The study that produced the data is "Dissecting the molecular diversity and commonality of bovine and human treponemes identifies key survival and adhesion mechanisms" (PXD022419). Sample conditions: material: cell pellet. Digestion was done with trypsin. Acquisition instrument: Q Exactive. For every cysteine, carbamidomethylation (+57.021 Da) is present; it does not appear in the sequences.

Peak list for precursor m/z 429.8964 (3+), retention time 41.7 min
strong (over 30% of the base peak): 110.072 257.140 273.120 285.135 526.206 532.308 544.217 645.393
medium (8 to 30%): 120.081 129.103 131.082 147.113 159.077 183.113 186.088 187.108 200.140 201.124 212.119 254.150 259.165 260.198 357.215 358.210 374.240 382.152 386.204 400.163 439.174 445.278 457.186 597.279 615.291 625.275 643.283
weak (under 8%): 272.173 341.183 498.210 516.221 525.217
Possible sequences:
#1 HFN[+0.9840]GSVLSANIK [99%]
PTMs: deamidation on N3
Elemental formula: C57H90N16O18
Calculated monoisotopic mass: 1286.6619 Da
Matched intensity: 88%
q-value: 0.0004
What each peak is: 147.113 = y1; 260.198 = y2; 374.240 = y3; 445.278 = y4; 532.308 = y5; 645.393 = y6; 285.135 = b2; 400.163 = b3; 457.186 = b4; 544.217 = b5; 643.283 = b6; 129.103 = y1-H2O; 357.215 = y3-NH3; 382.152 = b3-H2O; 439.174 = b4-H2O; 526.206 = b5-H2O; 625.275 = b6-H2O; 257.140 = a2; 516.221 = a5; 615.291 = a6; 131.082 = SA-CO internal; 159.077 = SA internal; 183.113 = LS-H2O internal; 186.088 = AN internal; 187.108 = SV internal; 201.124 = LS internal; 273.120 = SAN internal; 386.204 = LSAN internal; 110.072 = immonium H; 120.081 = immonium F